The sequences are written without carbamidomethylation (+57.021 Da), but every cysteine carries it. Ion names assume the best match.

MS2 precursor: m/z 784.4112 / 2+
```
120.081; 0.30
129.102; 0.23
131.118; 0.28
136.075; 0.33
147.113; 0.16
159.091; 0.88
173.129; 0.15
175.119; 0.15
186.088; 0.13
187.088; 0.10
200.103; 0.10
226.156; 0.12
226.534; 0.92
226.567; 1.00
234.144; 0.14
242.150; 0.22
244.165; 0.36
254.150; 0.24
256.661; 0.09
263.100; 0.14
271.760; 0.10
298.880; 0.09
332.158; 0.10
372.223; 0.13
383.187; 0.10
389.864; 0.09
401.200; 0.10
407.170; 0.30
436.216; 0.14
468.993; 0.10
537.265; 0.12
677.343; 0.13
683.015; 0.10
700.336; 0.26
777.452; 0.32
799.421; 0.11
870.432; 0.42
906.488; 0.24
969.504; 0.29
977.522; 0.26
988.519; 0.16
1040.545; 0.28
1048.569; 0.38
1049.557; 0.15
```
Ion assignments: y1 = 147.113, y7 = 777.452, y8 = 906.488, y9 = 977.522, y10 = 1048.569, b3 = 407.170, y1-H2O = 129.102, internal-PAY = 332.158, Y immonium = 136.075, W immonium = 159.091
Peptide matches: {"YGWLAAEPAYVSLK": "90%"}
Calculated monoisotopic mass: 1566.8082 Da
Precursor mass error: -0.2 ppm
Share of listed intensity explained: 30%
Backbone bonds with an ion: 6 of 13
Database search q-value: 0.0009

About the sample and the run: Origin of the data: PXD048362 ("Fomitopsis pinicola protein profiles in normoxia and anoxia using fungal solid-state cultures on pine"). The biological material was derived from Fomitopsis pinicola. Protein cleavage by trypsin. Measured on Orbitrap Exploris 480.